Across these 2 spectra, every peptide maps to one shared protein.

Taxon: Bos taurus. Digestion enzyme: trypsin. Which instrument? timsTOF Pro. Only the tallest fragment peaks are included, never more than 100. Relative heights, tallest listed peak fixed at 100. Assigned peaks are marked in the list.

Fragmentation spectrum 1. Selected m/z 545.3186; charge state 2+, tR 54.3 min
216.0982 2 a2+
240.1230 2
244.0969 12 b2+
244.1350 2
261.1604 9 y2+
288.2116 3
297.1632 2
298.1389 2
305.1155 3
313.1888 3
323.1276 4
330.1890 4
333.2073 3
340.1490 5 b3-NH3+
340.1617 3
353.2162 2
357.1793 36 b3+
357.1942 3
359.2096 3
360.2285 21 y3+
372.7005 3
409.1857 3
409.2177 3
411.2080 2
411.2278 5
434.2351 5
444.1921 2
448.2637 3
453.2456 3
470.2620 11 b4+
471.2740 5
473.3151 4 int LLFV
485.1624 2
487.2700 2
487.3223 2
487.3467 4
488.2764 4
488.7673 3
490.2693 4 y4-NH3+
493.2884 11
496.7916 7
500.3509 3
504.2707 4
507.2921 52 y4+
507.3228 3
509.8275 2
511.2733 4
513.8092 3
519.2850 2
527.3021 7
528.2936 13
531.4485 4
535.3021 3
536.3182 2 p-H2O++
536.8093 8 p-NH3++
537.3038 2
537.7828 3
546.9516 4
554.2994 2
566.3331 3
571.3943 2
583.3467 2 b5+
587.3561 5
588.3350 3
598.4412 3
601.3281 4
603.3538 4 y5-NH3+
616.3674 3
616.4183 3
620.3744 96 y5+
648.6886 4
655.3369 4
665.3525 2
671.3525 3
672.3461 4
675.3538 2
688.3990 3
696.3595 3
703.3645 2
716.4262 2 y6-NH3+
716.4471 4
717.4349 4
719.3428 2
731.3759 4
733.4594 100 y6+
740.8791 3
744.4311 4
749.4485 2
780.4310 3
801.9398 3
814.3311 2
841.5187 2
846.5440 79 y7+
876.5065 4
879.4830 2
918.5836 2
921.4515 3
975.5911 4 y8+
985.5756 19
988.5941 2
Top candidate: NELLLFVNK (confidence 0.99)

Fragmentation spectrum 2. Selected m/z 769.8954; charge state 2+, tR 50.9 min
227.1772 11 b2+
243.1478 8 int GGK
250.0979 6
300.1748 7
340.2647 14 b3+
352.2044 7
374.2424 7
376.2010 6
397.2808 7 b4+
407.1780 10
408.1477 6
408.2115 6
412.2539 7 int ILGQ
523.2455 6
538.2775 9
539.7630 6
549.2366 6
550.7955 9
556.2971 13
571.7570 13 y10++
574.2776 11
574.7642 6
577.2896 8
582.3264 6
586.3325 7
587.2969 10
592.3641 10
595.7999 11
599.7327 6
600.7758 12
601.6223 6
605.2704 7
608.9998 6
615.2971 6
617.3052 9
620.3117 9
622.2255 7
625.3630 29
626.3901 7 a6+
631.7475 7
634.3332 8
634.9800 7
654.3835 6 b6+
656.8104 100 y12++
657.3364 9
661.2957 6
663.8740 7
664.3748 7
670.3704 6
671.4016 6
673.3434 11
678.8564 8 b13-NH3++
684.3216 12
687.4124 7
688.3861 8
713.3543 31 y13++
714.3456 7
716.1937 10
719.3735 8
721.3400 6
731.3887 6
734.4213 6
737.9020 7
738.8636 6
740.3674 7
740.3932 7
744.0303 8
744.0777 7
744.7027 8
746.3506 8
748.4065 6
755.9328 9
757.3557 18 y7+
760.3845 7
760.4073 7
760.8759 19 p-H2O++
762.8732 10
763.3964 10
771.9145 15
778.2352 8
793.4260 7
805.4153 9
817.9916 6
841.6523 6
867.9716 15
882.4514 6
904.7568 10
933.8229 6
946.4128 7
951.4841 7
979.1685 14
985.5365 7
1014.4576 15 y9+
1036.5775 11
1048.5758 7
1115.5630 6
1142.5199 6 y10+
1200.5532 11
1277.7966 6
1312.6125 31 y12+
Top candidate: IILGQEQDSFGGKF (confidence 0.99)

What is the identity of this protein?
Mucosal pentraxin (MPTX, Q3T166).

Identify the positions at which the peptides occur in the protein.
NELLLFVNK (78-86), IILGQEQDSFGGKF (150-163).

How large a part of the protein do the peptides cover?
A total of 23 of 217 residues (11%).